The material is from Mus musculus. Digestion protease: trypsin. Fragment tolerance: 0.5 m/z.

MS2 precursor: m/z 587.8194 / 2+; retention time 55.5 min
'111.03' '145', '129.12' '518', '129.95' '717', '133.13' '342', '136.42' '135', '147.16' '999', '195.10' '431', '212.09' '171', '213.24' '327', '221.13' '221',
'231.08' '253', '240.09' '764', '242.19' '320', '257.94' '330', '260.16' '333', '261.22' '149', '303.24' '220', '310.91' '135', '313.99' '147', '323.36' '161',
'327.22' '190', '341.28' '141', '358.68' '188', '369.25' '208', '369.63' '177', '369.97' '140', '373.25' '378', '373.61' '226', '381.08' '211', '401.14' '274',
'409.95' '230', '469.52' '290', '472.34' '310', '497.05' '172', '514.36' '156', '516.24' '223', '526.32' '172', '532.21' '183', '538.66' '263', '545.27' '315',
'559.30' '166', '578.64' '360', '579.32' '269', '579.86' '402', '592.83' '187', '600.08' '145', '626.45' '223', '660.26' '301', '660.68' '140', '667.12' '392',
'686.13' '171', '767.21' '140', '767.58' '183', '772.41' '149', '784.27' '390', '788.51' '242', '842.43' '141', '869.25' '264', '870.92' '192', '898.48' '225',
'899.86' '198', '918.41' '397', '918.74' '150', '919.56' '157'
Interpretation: QEEQTSVLLK
Probability: 0.99
Modified residues: none
Formula: C50H87N13O19
Calculated monoisotopic mass: 1173.6241 Da
Error: +0.1 ppm
Intensity explained: 31%
Bonds covered: 8 of 9
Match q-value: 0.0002
From protein: Nesprin-1 (Syne1, Q6ZWR6)
Residues: 7261-7270
Species: Mus musculus
Precursor neutral mass: 1173.624 Da
Assignments: y1-H2O 129.12, y1 147.16, b2-H2O 240.09, y2-H2O 242.19, b2 257.94, y2 260.16, y3 373.25, y4 472.34, y5 559.30, precursor-H2O++ 578.64, y6 660.26, y7 788.51, b8-NH3 898.48